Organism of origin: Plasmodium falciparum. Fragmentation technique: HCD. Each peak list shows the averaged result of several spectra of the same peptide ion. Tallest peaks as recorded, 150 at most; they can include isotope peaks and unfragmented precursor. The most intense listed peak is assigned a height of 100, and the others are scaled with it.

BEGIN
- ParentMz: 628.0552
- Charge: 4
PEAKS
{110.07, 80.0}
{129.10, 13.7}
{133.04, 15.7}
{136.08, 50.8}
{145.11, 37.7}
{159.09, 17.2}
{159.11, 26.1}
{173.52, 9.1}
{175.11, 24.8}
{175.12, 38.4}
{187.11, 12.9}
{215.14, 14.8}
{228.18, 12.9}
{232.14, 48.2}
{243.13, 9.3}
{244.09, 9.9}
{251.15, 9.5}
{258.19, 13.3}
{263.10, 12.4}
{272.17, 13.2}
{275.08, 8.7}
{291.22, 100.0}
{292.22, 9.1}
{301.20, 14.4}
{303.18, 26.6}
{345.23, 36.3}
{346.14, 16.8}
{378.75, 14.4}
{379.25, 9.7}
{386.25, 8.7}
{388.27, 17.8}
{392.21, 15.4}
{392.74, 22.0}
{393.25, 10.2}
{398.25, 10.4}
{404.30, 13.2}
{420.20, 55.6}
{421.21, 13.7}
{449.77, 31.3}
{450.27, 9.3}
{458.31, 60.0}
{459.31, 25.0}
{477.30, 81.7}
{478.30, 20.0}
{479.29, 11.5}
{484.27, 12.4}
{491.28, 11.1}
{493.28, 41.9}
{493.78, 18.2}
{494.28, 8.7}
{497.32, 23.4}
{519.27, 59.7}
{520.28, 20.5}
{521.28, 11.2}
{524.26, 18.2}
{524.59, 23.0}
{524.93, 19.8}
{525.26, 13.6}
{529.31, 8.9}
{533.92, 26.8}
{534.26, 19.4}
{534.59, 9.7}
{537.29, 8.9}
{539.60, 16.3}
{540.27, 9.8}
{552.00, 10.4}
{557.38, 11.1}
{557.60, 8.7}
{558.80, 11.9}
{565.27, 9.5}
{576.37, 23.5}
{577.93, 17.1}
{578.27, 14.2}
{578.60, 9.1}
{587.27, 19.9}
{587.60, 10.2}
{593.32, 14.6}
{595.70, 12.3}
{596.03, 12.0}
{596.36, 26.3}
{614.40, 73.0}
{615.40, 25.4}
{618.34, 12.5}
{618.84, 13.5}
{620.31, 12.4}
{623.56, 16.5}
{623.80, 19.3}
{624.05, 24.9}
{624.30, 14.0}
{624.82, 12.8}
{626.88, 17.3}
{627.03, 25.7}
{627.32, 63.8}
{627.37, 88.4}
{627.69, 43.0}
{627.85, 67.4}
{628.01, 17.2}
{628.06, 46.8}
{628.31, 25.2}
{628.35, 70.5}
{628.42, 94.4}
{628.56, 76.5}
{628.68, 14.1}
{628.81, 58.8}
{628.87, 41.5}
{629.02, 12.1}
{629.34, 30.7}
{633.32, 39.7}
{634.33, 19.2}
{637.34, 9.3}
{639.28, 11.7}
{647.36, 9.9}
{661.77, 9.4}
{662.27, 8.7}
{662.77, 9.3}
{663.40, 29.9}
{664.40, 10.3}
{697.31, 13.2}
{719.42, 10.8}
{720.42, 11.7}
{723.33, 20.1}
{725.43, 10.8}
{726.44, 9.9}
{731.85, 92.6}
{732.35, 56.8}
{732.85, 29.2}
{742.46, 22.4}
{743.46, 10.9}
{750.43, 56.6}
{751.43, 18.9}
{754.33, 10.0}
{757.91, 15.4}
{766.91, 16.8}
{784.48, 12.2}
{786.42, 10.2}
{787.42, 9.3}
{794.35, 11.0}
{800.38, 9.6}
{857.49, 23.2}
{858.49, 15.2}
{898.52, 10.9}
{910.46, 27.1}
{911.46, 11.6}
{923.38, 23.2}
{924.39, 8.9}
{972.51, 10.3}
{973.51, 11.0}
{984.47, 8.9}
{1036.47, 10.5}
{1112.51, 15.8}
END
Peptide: [iTRAQ4plex]-LRELQNSMC[Carbamidomethyl]ADHC[Carbamidomethyl]SSVWK[iTRAQ4plex] (0.99)
Calculated mass: 2508.1916 Da
Intensity explained: 35%
Assigned peaks: 110.07 imm H, 133.04 imm C(cam), 145.11 whole tag, 159.09 imm W, 258.19 b1, 272.17 b3(2+), 291.22 y1, 292.22 y1 isotope, 392.74 b5(2+), 393.25 b5(2+) isotope, 449.77 b6(2+), 450.27 b6(2+) isotope, 477.30 y2, 478.30 y2 isotope, 484.27 b7-H2O(2+), 493.28 b7(2+), 493.78 b7(2+) isotope, 494.28 b7(2+) 2nd isotope, 524.26 y7(2+), 533.92 b12(3+), 534.26 b12(3+) isotope, 534.59 b12(3+) 2nd isotope, 558.80 b8(2+), 576.37 y3, 587.27 b13(3+), 587.60 b13(3+) isotope, 623.56 p-H2O(4+), 623.80 p-NH3(4+), 624.05 p-NH3(4+) isotope, 624.30 p-NH3(4+) 2nd isotope, 628.06 p(4+), 628.31 p(4+) isotope, 663.40 y4, 664.40 y4 isotope, 697.31 y10(2+), 723.33 b11-NH3(2+), 731.85 b11(2+), 732.35 b11(2+) isotope, 732.85 b11(2+) 2nd isotope, 750.43 y5, 751.43 y5 isotope, 784.48 b5, 800.38 b12(2+), 898.52 b6, 910.46 y6, 911.46 y6 isotope